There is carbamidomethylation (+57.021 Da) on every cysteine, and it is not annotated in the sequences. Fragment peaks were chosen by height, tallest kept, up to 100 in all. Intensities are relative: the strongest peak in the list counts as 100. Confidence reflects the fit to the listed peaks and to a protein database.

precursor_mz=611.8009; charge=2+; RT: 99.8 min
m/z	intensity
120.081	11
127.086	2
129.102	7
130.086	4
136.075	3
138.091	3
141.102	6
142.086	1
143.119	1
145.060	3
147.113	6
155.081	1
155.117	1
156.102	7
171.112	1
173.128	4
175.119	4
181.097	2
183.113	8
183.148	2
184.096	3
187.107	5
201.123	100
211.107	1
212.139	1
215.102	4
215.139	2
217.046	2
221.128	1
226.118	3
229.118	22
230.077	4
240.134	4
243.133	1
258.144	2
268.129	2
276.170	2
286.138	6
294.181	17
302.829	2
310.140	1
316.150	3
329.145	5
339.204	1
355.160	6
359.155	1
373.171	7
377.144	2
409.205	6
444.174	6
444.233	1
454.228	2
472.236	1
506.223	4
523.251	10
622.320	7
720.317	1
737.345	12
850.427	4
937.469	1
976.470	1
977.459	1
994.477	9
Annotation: y1 147.113, y2 294.181, y3 409.205, y4 523.251, y5 622.320, y6 737.345, y7 850.427, y8 937.469, y9 994.477, b2 229.118, b3 286.138, b4 373.171, y1-H2O 129.102, y1-NH3 130.086, y2-H2O 276.170, y4-NH3 506.223, y6-NH3 720.317, y9-H2O 976.470, y9-NH3 977.459, b2-H2O 211.107, b3-H2O 268.129, b4-H2O 355.160, a2 201.123, a3 258.144, internal-LG-CO 143.119, internal-GS 145.060, internal-LG 171.112, internal-DV-CO 187.107, internal-DV 215.102, internal-ND 230.077, internal-SID 316.150, internal-DVN 329.145, internal-NDF 377.144, internal-DVND 444.174, immonium F 120.081
Proposed sequence: DLGSIDVNDFK
Conf.: firm, 99%
Modified residues: none; Monoisotopic mass: 1221.5877 Da; Matched intensity: 80%; Backbone bonds with an ion: 9 of 10; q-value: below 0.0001; From protein: Threonine--tRNA ligase (thrS, B4ETK6); Protein positions: 615-625; Precursor neutral mass: 1221.587 Da; Order not shown by the fragments: D1-L2

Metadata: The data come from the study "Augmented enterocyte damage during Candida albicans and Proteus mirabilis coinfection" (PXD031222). Species in the dataset: Candida albicans and Proteus mirabilis HI4320. Proteins were proteolysed with trypsin. Note that the instrument was Q Exactive HF.